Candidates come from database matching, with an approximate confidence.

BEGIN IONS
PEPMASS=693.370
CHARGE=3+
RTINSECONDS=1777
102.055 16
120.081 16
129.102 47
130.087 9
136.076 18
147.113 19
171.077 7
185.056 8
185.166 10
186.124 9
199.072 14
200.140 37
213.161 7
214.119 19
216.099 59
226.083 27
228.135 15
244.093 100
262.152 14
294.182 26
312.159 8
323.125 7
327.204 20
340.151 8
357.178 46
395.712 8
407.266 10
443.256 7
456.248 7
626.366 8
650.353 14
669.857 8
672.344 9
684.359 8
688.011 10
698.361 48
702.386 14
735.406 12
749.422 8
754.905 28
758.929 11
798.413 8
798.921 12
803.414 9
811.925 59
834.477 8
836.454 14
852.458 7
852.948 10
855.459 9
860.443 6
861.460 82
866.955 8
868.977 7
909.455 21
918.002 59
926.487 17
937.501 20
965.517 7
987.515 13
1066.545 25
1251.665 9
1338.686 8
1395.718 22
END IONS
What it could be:
#1 NEIVNIGSGKETSVNELFK	near certain
Formula: C90H148N24O32 | Theoretical neutral mass: 2077.0691 Da | Matched intensity: 77% | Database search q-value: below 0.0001 | Protein match: UDP-glucose 4-epimerase related (MMP1090, Q6LYA1) | Residues: 238-256 | Protein's organism: Methanococcus maripaludis
Peaks accounted for: y1 = 147.113 | y2 = 294.182 | y3 = 407.266 | y5 = 650.353 | y6 = 749.422 | y7 = 836.454 | y8 = 937.501 | y9 = 1066.545 | y11 = 1251.665 | y12 = 1338.686 | y12++ = 669.857 | y13 = 1395.718 | y13++ = 698.361 | y14++ = 754.905 | y15++ = 811.925 | y16++ = 861.460 | y17++ = 918.002 | b2 = 244.093 | b3 = 357.178 | b4 = 456.248 | y1-H2O = 129.102 | y1-NH3 = 130.087 | y15-NH3++ = 803.414 | y16-H2O++ = 852.458 | y16-NH3++ = 852.948 | b2-H2O = 226.083 | b3-NH3 = 340.151 | a2 = 216.099 | int IV-CO = 185.166 | int GK = 186.124 | int NI-CO = 200.140 | int IV = 213.161 | int VN = 214.119 | int NI = 228.135 | int IVN = 327.204 | imm. E = 102.055 | imm. F = 120.081

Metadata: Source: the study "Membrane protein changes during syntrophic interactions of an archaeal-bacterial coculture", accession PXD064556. The study's record names Nitratidesulfovibrio vulgaris str. Hildenborough and Methanococcus maripaludis S2. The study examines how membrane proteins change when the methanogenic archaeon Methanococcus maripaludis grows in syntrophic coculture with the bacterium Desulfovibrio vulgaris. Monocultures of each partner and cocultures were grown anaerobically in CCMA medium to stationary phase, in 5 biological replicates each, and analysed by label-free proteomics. Sample details: treatment: monoculture; material: whole cells; medium: CCMA medium, anaerobic, 37 °C; time: stationary phase. Peptides were generated by digestion with trypsin. Measured on Orbitrap Exploris 480 (HCD).